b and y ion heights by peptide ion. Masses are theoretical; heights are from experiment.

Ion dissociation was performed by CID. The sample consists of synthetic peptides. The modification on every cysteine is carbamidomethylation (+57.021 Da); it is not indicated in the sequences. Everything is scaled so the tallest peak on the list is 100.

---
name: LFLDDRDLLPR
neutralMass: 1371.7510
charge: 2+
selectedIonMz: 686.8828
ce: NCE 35
productMz: [261.1598, 272.1717, 307.1870, 374.2438, 380.7030, 385.2376, 385.2558, 438.2165, 442.7511, 489.2708, 498.3398, 500.2645, 551.3006, 556.8066, 604.2977, 613.3668, 630.3408, 760.3988, 769.4679, 875.4258, 884.4948, 988.5098, 999.5218, 1101.5939, 1112.6058, 1198.6466]
abundance: [1, 15, 3, 3, 3, 69, 69, 9, 69, 5, 100, 19, 63, 25, 10, 19, 23, 6, 6, 77, 5, 5, 8, 43, 3, 9]
ion: ["b2", "y2", "y5++", "b3", "b6++", "y6++", "y3", "b7++", "y7++", "b4", "y4", "y8++", "b9++", "y9++", "b5", "y5", "y10++", "b6", "y6", "b7", "y7", "b8", "y8", "b9", "y9", "b10"]

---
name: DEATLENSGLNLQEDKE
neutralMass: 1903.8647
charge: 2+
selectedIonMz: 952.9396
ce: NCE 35
productMz: [276.1554, 316.1139, 391.1823, 417.1616, 520.2249, 523.2617, 530.2457, 648.2835, 659.2883, 688.3204, 744.8625, 761.3676, 773.3312, 795.3863, 830.9048, 860.3632, 875.4105, 879.4130, 895.4261, 917.3847]
abundance: [2, 6, 17, 7, 26, 6, 10, 34, 27, 21, 7, 31, 13, 13, 41, 34, 56, 100, 89, 58]
ion: ["y2", "b3", "y3", "b4", "y4", "y9++", "b5", "y5", "b6", "y12++", "y13++", "y6", "b7", "y14++", "y15++", "b8", "y7", "b16++", "y16++", "b9"]

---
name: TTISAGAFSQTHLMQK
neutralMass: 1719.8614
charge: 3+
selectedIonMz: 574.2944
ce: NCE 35
productMz: [203.1026, 260.1516, 275.1714, 316.1867, 379.2049, 403.2187, 406.2119, 443.2342, 474.2558, 486.7502, 519.2960, 531.2773, 560.2844, 595.8030, 601.7936, 602.3144, 624.3137, 656.3549, 658.3357, 659.8323, 703.3483, 749.3828, 757.4025, 759.8903, 787.8852, 810.4141, 836.4149, 885.4611, 964.4734, 972.4931, 1119.5615, 1190.5986, 1202.5801, 1446.7046]
abundance: [5, 1, 1, 2, 1, 2, 1, 1, 2, 1, 1, 1, 4, 2, 1, 1, 22, 1, 1, 9, 50, 1, 1, 100, 1, 3, 1, 1, 1, 1, 1, 1, 1, 1]
ion: ["b2", "y4++", "y2", "b3", "y6++", "b4", "y3", "y7++", "b5", "y8++", "y4", "b6", "y9++", "y10++", "b12++", "b7", "y11++", "y5", "b13++", "y12++", "y13++", "b8", "y6", "y14++", "b15++", "y15++", "b9", "y7", "b10", "y8", "y9", "y10", "b12", "b14"]

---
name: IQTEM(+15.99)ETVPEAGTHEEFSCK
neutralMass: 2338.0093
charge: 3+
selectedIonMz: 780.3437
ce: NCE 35
productMz: [242.1499, 307.1435, 335.6469, 343.1976, 394.1755, 400.1682, 468.6976, 472.2402, 519.2215, 541.2439, 547.7322, 583.2507, 619.2756, 647.7720, 670.2865, 696.2985, 745.8326, 748.3182, 770.8510, 796.3565, 799.3291, 835.3723, 849.3658, 860.8778, 934.3955, 936.3880, 948.4343, 998.9168, 1037.4357, 1045.4871, 1049.4407, 1094.4572, 1096.9592, 1113.4698, 1165.4943, 1174.5297, 1245.5668, 1294.5369, 1302.5883, 1391.5896, 1403.6359, 1490.6581, 1540.6948, 1591.7057]
abundance: [2, 1, 1, 2, 1, 1, 1, 1, 1, 2, 1, 7, 1, 1, 2, 25, 5, 5, 16, 6, 2, 1, 1, 8, 14, 2, 4, 17, 1, 1, 100, 2, 2, 1, 1, 1, 1, 1, 1, 9, 1, 1, 1, 1]
ion: ["b2", "y2", "y5++", "b3", "y3", "y6++", "y7++", "b4", "y8++", "y4", "y9++", "y10++", "b5", "y11++", "y5", "y12++", "y13++", "b6", "b14++", "y14++", "y6", "b15++", "b7", "y15++", "y16++", "y7", "b8", "y17++", "y8", "b9", "y18++", "y9", "b19++", "y19++", "y10", "b10", "b11", "y11", "b12", "y12", "b13", "y13", "b14", "y14"]

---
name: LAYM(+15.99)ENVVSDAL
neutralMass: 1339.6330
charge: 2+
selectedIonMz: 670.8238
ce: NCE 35
productMz: [203.1390, 318.1660, 348.1918, 405.1980, 495.2272, 504.2664, 603.3348, 624.2698, 717.3777, 738.3127, 837.3811, 846.4203, 936.4495, 993.4557, 1023.4816, 1138.5085, 1156.5190, 1209.5457, 1227.5562]
abundance: [5, 5, 2, 34, 9, 42, 9, 12, 6, 10, 59, 4, 100, 5, 12, 35, 1, 17, 1]
ion: ["y2", "y3", "b3", "y4", "b4", "y5", "y6", "b5", "y7", "b6", "b7", "y8", "b8", "y9", "b9", "b10", "y10", "b11", "y11"]

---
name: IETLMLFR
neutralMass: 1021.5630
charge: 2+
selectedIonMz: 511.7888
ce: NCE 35
productMz: [175.1190, 243.1339, 322.1874, 340.2016, 344.1816, 390.7255, 435.2714, 455.2468, 457.2657, 566.3119, 588.3062, 679.3960, 701.3902, 780.4437, 848.4586, 909.4863]
abundance: [2, 36, 15, 1, 9, 2, 15, 1, 7, 24, 7, 13, 9, 100, 3, 4]
ion: ["y1", "b2", "y2", "y5++", "b3", "y6++", "y3", "y7++", "b4", "y4", "b5", "y5", "b6", "y6", "b7", "y7"]

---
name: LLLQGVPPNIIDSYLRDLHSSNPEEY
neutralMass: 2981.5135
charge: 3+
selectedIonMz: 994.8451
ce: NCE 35
productMz: [311.1237, 340.2595, 440.1664, 468.3181, 525.3395, 537.2191, 538.2382, 624.4079, 651.2620, 721.4607, 730.3442, 738.2941, 811.8759, 818.5134, 825.3261, 855.3919, 897.0197, 912.9054, 932.5564, 954.5331, 969.4474, 1045.6405, 1075.4691, 1079.6046, 1083.0109, 1123.1206, 1158.7245, 1166.6366, 1190.4960, 1273.7515, 1346.5972, 1360.7834, 1401.2271, 1435.2219, 1523.8468, 1622.7445, 1636.9309, 1709.7766, 1908.0590, 1937.8876]
abundance: [1, 11, 5, 29, 8, 17, 3, 100, 9, 8, 8, 9, 9, 7, 12, 8, 6, 30, 12, 17, 23, 10, 9, 7, 9, 1, 11, 6, 8, 5, 7, 2, 3, 2, 2, 1, 1, 7, 1, 1]
ion: ["y2", "b3", "y3", "b4", "b5", "y4", "y9++", "b6", "y5", "b7", "y12++", "y6", "y13++", "b8", "y7", "y14++", "b16++", "y15++", "b9", "b17++", "y16++", "b10", "y9", "b19++", "y18++", "b20++", "b11", "b21++", "y10", "b12", "y11", "b13", "b25++", "y25++", "b14", "y13", "b15", "y14", "b17", "y16"]

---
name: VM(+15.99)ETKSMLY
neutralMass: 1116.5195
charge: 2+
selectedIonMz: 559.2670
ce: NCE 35
productMz: [182.0812, 247.1111, 295.1652, 303.1518, 321.1700, 376.1537, 412.1880, 426.2057, 468.7301, 477.2014, 509.7328, 513.2377, 605.2963, 641.3327, 692.3284, 742.3804, 823.3688, 871.4230, 936.4529, 1018.4584]
abundance: [35, 23, 22, 1, 1, 10, 8, 2, 51, 17, 27, 5, 7, 9, 4, 20, 42, 80, 100, 4]
ion: ["y1", "b2", "y2", "b5++", "y5++", "b3", "b7++", "y3", "b8++", "b4", "y8++", "y4", "b5", "y5", "b6", "y6", "b7", "y7", "b8", "y8"]

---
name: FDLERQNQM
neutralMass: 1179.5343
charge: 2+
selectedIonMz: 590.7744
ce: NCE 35
productMz: [263.1026, 278.1169, 331.1689, 376.1867, 392.1598, 395.1981, 403.1847, 452.2196, 459.7267, 505.2293, 516.2489, 517.2402, 520.2184, 661.3304, 676.3195, 789.3890, 805.3621, 903.4319, 918.4462, 1031.4905, 1033.4731]
abundance: [7, 6, 1, 12, 11, 2, 1, 12, 23, 14, 100, 6, 5, 11, 18, 19, 11, 18, 12, 6, 2]
ion: ["b2", "y2", "b5++", "b3", "y3", "b6++", "y6++", "b7++", "y7++", "b4", "b8++", "y8++", "y4", "b5", "y5", "b6", "y6", "b7", "y7", "b8", "y8"]